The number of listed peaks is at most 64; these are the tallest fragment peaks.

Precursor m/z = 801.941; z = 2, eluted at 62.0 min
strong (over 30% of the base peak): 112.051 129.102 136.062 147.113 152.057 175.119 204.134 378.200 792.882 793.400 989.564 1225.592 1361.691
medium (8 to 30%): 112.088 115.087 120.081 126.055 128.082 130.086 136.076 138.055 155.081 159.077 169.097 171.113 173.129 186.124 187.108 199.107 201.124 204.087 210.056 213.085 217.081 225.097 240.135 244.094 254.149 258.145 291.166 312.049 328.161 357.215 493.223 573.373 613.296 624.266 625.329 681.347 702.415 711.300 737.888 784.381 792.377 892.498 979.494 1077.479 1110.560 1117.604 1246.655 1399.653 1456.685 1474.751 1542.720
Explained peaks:
112.088	imm R-NH3
175.119	y1
357.215	b3
573.373	y5
681.347	y11^2+
702.415	y6
737.888	y12^2+
989.564	y8
1117.604	y9
1246.655	y10
1361.691	y11
1474.751	y12
Plausible peptides:
- KLDEQK[Carboxymethyl]TELATLR (75%)
- anything else (25%)

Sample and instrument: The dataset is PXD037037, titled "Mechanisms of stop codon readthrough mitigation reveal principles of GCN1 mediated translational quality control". Species listed for the study: Caenorhabditis elegans and Homo sapiens. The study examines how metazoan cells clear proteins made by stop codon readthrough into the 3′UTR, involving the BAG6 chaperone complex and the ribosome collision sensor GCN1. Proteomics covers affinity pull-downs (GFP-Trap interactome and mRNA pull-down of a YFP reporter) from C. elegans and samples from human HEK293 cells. The proteins underwent trypsin digestion. Mass spectrometer Q Exactive HF, fragmentation HCD.